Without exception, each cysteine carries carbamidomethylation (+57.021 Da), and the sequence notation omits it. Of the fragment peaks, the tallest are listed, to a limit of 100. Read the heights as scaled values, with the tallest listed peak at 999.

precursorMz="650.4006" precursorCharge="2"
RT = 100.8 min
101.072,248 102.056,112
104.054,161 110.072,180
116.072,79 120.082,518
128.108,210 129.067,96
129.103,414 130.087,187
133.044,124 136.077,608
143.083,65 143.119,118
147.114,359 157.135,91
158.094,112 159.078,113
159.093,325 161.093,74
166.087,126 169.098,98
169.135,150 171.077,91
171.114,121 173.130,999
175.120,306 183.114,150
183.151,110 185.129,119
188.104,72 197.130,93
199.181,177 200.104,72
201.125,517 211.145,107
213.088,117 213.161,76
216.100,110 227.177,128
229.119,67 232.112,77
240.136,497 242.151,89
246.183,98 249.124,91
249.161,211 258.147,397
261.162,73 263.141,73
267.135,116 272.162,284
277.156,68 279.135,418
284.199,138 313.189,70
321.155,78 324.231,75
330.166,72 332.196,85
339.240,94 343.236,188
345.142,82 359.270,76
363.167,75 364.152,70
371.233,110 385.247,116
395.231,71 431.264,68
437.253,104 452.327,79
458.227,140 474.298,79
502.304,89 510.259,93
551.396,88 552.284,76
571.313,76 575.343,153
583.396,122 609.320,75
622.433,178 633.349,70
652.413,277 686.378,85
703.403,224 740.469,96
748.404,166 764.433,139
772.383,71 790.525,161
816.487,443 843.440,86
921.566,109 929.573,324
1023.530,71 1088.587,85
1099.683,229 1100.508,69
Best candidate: VTGLLLQTDIVK
Match confidence: 99%
Modified residues: none; Explained intensity: 41%; Backbone bonds with an ion: 10 of 11; Protein's organism: Candida albicans; Measured neutral mass: 1298.787 Da
Interpreted peaks:
y1	147.114
y2	246.183
y3	359.270
y4	474.298
y5	575.343
y6	703.403
y7	816.487
y8	929.573
y10	1099.683
b2	201.125
b3	258.147
b4	371.233
y1-18	129.103
y1-17	130.087
y6-17	686.378
b2-18	183.114
b3-18	240.136
a2	173.130
a4	343.236
internal-TGL	272.162
internal-GLL	284.199
internal-TDI	330.166
internal-QTD	345.142
internal-TGLL	385.247
internal-LQTD	458.227
imm Q	101.072

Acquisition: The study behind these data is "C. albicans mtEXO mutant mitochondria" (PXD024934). Organism(s): Candida albicans. Cleavage enzyme: trypsin. Precursors were fragmented using HCD; instrument: LTQ Orbitrap Elite.